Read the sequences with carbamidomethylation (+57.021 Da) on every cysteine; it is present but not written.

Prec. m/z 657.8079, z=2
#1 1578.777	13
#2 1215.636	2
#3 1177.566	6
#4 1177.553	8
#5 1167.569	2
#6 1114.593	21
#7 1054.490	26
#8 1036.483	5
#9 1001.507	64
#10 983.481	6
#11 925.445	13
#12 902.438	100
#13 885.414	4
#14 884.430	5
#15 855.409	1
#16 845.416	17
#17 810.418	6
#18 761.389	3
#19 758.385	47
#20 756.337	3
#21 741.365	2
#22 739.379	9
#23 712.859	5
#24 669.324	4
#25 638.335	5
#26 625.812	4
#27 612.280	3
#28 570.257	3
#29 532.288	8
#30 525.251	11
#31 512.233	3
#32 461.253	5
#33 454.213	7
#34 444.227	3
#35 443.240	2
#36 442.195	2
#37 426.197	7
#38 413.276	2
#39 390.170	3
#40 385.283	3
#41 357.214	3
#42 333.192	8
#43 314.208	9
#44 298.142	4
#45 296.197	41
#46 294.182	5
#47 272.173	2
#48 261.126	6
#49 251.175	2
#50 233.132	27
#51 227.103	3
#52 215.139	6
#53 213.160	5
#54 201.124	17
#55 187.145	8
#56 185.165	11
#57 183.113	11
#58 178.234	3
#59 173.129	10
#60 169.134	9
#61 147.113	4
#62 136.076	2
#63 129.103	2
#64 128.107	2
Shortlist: {"M[+15.9949]IEDATLACFK": "50%", "M[+15.9949]IEDATIACFK": "50%"}
The sequence fits with Ile and with Leu.
Observed mass: 1313.601 Da
What each peak is for the first candidate:
- y1-H2O, 129.103
- y1, 147.113
- a2, 233.132
- b2, 261.126
- y2, 294.182
- int. ATLA, 357.214
- b3, 390.170
- y3, 454.213
- b5-CH4SO, 512.233
- y4, 525.251
- p-CH4SO++, 625.812
- y5, 638.335
- y6, 739.379
- y7, 810.418
- y8, 925.445
- y9-H2O, 1036.483
- y9, 1054.490
- y10, 1167.569

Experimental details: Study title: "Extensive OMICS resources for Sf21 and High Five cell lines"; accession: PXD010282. Species in the dataset: Spodoptera frugiperda and Trichoplusia ni. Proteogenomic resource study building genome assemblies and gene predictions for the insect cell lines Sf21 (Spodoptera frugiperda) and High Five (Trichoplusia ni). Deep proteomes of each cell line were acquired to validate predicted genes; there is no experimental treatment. Experimental condition: strain: High Five; material: cells; extract: tryptic peptides, high pH reversed-phase prefractionated; method: MaxQuant Andromeda peak list, HCD FTMS. Enzyme: trypsin. Multiply charged fragments may be listed at their singly charged m/z, since the data were charge-deconvoluted.